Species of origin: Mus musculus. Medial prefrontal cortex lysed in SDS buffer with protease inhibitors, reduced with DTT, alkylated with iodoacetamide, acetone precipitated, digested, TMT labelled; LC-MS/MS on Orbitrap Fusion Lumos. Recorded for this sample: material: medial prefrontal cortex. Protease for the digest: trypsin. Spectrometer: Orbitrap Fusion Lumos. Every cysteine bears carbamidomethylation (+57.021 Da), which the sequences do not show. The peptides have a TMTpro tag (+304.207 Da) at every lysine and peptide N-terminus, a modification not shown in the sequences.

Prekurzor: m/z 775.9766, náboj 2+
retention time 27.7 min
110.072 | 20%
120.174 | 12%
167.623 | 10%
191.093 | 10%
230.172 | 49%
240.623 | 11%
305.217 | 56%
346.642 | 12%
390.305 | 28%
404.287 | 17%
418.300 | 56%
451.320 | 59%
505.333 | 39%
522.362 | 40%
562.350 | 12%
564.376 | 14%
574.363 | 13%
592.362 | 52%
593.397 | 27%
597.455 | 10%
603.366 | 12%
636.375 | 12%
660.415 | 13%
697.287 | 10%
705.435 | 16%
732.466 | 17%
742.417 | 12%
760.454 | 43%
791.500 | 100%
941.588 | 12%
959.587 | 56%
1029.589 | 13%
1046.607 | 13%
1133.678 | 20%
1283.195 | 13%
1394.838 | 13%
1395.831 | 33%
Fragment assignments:
y1 +K: 451.320
y2 +A: 522.362
y3 +A: 593.397
y5 +PT: 791.500
y7 +PA: 959.587
y8 +S: 1046.607
b1 +L: 418.300
b2 +S: 505.333
b3 +S: 592.362
b5 +PA: 760.454
b8 +PTA: 1029.589
y7-H2O: 941.588
b3-H2O: 574.363
a1: 390.305
a3: 564.376
whole tag: 305.217
Shortlist:
1) LSSPAPTAAK, near certain
Formula: C57[13C]14H121N13[15N]4O20
Monoisotopic mass: 1549.9325 Da
Matched intensity: 65%
Bond coverage: 7 of 9
Species: Mus musculus
Precursor neutral mass: 1549.939 Da
Residues whose order the peaks leave open: P4-A5, P6-T7